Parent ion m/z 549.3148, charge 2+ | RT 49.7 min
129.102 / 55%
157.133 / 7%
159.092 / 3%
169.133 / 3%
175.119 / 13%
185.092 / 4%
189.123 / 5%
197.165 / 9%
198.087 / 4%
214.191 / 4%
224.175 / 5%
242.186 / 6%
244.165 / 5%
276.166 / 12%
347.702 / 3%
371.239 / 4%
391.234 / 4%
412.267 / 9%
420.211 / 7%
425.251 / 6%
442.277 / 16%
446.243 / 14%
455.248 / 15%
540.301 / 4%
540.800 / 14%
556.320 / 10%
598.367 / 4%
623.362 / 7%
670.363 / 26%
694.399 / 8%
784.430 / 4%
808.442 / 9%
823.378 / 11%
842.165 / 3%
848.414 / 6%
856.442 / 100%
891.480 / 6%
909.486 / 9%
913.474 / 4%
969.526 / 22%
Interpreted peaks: 175.119 y(1) | 442.277 y(4) | 556.320 y(5) | 670.363 y(6) | 856.442 y(7) | 969.526 y(8) | 242.186 b(2) | 425.251 y(4)-NH3 | 420.211 y(7)-NH3^2+ | 224.175 b(2)-H2O | 214.191 a(2) | 540.800 precursor-NH3^2+ | 159.092 immonium W
Proposed peptides:
  KIWNNPGIR: 99%
Modifications: none
Calculated mass: 1096.6142 Da
Mass error: +0.8 ppm
Matched intensity: 50%
Bonds covered: 6 of 8
From protein: aspartate-semialdehyde dehydrogenase (CHLRE_09g389689v5, A8J173)
Residues: 256-264
Precursor neutral mass: 1096.615 Da
Another precursor seems to contribute: RLAAPNANTLG, charge 2, m/z 549.31; its peaks: 189.123 y(2) | 412.267 b(4) | 623.362 b(6) | 694.399 b(7) | 808.442 b(8) | 909.486 b(9)

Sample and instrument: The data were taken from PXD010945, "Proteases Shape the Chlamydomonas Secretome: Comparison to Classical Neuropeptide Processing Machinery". Sample: Chlamydomonas reinhardtii. Recorded for this sample: material: soluble secretome of mating gametes; extract: SDS-PAGE gel slice, tryptic digest. The peptides result from digestion with trypsin. MS/MS acquired on Orbitrap Fusion.